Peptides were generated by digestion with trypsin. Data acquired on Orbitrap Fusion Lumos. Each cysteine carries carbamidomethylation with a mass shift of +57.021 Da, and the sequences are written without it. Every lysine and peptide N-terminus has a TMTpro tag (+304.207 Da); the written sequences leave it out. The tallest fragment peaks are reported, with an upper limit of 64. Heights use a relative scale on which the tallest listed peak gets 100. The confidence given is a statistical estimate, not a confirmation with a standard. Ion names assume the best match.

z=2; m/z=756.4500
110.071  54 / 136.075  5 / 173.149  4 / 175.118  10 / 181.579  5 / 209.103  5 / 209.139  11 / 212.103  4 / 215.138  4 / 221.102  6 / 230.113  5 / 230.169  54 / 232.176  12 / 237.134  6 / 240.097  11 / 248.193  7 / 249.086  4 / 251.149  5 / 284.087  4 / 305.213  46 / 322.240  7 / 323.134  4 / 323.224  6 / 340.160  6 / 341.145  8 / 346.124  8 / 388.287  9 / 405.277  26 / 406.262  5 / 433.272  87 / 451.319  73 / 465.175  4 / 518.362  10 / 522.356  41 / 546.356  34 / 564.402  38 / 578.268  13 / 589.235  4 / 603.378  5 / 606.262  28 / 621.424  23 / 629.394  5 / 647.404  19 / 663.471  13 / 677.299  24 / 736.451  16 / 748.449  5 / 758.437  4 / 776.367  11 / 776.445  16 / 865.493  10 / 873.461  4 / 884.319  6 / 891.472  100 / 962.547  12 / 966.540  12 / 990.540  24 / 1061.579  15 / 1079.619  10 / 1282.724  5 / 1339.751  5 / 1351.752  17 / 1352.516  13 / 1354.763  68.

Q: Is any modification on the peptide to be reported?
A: Modifications to report: none.

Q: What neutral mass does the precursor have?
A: In daltons, 1510.885, from (m/z − 1.00728) × 2.

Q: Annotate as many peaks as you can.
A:
  891.472 b5
  433.272 b1
  451.319 y1
  305.213 whole tag
  522.356 y2
  546.356 b2
  405.277 a1
  990.540 b6
  621.424 y3
  647.404 b3
  776.445 b4
  736.451 y4
  1061.579 b7
  962.547 a6
  966.540 y6
  518.362 a2
  1079.619 y7
  865.493 y5
  346.124 internal TED
  748.449 a4
  629.394 b3-H2O
  215.138 internal LT
  758.437 b4-H2O
  873.461 b5-H2O

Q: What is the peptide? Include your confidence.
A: QLTEDVAK
Certainty: secure, 99%

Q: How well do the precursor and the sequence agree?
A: The deviation from the calculated m/z of 756.4499 is +0.2 ppm.